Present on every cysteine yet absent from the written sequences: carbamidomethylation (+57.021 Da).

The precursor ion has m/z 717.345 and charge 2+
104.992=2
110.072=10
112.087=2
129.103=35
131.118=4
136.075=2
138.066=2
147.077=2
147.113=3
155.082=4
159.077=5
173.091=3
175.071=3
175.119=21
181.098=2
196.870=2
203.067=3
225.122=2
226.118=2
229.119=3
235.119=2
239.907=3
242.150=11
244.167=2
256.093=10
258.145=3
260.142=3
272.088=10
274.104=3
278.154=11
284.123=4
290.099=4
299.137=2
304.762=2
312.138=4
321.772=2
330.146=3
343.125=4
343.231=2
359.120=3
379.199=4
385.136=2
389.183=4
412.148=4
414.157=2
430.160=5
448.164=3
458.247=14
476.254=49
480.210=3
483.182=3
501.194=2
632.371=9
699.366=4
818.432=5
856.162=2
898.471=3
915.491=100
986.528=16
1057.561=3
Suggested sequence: SSDSAAPGESVATVR
Assignment confidence: 99%
PTMs: none
Matched intensity: 55%
Cleavages seen: 8 of 14
From protein: Protein bfr2 (bfr2, Q7S6P8)
Residues: 529-543
Taxon: Neurospora crassa
Precursor neutral mass: 1432.675 Da
Order not fixed by the main ion series: G8-E9, S10-V14
What each peak is:
175.119 y_1
632.371 y_6
818.432 y_8
915.491 y_9
458.247 y_9++
986.528 y_10
1057.561 y_11
175.071 b_2
290.099 b_3
448.164 b_5
898.471 y_9-NH3
272.088 b_3-H2O
359.120 b_4-H2O
430.160 b_5-H2O
501.194 b_6-H2O
147.077 a_2
155.082 int PG
159.077 int SA
173.091 int AT
203.067 int SD
226.118 int APG
256.093 int DSA-H2O
258.145 int SVA
274.104 int DSA
284.123 int PGE
112.087 Imm-R-NH3

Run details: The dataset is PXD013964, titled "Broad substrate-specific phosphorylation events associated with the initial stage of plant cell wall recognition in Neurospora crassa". Sample from Neurospora crassa. Sample details: strain: FGSC 2489; genotype: wild type; medium: Vogel's salts, pre-grown on 2% sucrose; treatment: D-galacturonic acid + L-rhamnose; dose: 1 mM each; time: 2 minute. The sample was digested using trypsin. Which instrument? Q Exactive.